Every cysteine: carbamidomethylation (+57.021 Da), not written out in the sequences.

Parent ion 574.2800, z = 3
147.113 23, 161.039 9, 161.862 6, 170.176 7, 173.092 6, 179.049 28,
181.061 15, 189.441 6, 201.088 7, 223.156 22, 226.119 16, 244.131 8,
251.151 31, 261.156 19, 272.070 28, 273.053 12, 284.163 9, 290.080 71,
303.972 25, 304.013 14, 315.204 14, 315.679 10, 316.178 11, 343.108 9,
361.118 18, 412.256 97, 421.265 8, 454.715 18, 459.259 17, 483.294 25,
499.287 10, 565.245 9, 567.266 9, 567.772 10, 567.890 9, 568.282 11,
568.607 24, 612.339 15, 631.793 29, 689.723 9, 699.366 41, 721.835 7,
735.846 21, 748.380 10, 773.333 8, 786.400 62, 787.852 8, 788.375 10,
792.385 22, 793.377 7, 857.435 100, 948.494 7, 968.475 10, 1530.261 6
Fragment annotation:
147.113  y1
173.092  y3-17^2
223.156  a2
244.131  y2-17
251.151  b2
261.156  y2
454.715  b7^2
459.259  y4
567.266  b9^2
567.772  b9^2+i
568.282  p-18^3
568.607  p-17^3
631.793  b10^2
721.835  b12-18^2
735.846  y12^2
792.385  y13^2
Leading candidate: HLEQRDEPQEPTNK
ID confidence: very high
Alternative assignments: n/a
PTMs: none
Molecular formula: C71H113N23O27
Bonds covered: 7 of 13
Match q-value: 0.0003
Organism: Bos taurus
Neutral mass: 1719.818 Da
Order not fixed by the main ion series: E3-E7, P8-Q9, P11-T12

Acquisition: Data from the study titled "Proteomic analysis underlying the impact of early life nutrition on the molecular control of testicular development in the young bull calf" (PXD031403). Sample source (organism): Bos taurus. The protein sample was treated with trypsin for digestion. Instrument: Q Exactive; fragmentation: HCD.